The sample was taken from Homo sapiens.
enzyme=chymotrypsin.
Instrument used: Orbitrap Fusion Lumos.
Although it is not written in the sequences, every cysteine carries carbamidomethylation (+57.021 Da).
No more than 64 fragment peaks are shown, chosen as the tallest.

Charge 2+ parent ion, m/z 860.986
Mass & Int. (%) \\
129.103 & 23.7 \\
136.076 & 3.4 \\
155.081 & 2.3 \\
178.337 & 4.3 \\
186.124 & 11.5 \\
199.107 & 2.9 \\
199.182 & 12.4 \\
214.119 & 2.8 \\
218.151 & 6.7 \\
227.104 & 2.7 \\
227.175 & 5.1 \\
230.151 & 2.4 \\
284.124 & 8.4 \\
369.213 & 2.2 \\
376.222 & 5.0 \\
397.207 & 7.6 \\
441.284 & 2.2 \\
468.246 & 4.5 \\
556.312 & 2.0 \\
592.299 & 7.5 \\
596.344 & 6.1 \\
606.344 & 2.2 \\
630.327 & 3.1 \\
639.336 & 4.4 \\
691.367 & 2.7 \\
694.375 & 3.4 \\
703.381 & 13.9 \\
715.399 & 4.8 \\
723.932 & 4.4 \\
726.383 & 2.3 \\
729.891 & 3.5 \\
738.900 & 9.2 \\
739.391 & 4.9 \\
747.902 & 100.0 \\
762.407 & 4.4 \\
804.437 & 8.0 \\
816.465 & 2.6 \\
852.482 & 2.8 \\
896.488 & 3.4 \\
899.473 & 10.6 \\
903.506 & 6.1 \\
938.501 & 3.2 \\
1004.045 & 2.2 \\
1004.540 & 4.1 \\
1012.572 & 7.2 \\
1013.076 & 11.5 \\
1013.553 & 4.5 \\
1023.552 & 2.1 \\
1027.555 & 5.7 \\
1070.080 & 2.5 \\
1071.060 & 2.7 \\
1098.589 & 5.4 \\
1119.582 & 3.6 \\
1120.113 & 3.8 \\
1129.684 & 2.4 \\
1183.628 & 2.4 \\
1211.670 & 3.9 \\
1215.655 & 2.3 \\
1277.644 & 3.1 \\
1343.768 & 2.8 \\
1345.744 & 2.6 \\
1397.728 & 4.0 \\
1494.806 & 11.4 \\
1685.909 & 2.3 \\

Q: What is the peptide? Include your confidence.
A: LLPGELAKHAVSEGTKA - 0.99

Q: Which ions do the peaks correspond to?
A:
* 155.081 = int PG
* 199.182 = a2+
* 218.151 = y2+
* 227.175 = b2+
* 230.151 = int TK
* 284.124 = int PGE
* 376.222 = y4+
* 397.207 = int LPGE
* 468.246 = int PGELA
* 592.299 = y6+
* 596.344 = int PGELAK
* 606.344 = y12++
* 691.367 = y7+
* 738.900 = y15-H2O++
* 739.391 = y15-NH3++
* 747.902 = y15++
* 762.407 = y8+
* 804.437 = y16++
* 816.465 = b16++
* 852.482 = p-NH3++
* 899.473 = y9+
* 1027.555 = y10+
* 1098.589 = y11+
* 1129.684 = b11+
* 1211.670 = y12+
* 1345.744 = b13+
* 1397.728 = y14+
* 1494.806 = y15+